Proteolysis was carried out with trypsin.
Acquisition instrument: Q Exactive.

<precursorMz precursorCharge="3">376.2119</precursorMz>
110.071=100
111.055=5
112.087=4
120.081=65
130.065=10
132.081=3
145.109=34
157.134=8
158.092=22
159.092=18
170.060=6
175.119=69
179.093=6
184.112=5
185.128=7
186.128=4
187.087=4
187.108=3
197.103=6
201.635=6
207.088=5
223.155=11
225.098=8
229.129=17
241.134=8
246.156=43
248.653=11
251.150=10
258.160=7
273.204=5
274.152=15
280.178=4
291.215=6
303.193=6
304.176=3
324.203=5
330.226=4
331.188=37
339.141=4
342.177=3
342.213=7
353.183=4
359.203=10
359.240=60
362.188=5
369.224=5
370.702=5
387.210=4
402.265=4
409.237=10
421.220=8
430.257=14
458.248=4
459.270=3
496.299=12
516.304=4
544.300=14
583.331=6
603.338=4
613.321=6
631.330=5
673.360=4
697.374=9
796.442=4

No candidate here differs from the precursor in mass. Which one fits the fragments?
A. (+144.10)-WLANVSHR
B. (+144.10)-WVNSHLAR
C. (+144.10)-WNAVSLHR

Answer: B, (+144.10)-WVNSHLAR. b and y ion matches: 4 for A, 12 for B and 3 for C.

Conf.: 99%
Peak labels: 110.071 -> H immonium | 112.087 -> R-17 immonium | 145.109 -> cleaved tag | 157.134 -> internal LA-28 | 158.092 -> y1-17 | 159.092 -> W immonium | 175.119 -> y1 | 185.128 -> internal LA | 197.103 -> internal SH-28 | 207.088 -> internal SH-18 | 223.155 -> internal HL-28 | 225.098 -> internal SH | 229.129 -> y2-17 | 246.156 -> y2 | 248.653 -> y4^2+ | 251.150 -> internal HL | 303.193 -> a1 | 331.188 -> b1 | 339.141 -> internal NSH | 342.213 -> y3-17 | 359.240 -> y3 | 402.265 -> a2 | 430.257 -> b2 | 496.299 -> y4 | 516.304 -> a3 | 544.300 -> b3 | 583.331 -> y5 | 603.338 -> a4 | 613.321 -> b4-18 | 631.330 -> b4 | 697.374 -> y6 | 796.442 -> y7